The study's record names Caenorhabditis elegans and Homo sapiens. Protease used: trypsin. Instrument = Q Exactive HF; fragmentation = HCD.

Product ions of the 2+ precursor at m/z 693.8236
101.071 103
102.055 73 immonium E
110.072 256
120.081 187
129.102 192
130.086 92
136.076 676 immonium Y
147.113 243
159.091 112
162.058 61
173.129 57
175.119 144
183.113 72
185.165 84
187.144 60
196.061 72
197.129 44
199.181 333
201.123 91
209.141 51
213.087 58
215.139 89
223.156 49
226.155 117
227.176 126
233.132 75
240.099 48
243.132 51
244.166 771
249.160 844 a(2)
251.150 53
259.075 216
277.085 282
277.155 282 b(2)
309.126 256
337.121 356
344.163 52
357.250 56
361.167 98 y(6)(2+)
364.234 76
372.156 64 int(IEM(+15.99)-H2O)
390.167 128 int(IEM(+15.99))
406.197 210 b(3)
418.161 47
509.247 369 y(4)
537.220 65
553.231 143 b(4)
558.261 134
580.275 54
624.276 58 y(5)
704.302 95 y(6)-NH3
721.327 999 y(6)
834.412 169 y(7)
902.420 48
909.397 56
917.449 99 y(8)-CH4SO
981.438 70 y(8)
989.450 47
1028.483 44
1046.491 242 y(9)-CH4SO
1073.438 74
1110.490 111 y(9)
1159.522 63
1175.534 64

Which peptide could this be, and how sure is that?
YIEM(+15.99)IPDNGRY
Posterior probability: 0.99

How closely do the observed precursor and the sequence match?
The deviation from the calculated m/z of 693.8216 is +3.0 ppm.

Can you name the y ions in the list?
y4, y5, y6, y7, y8 and y9.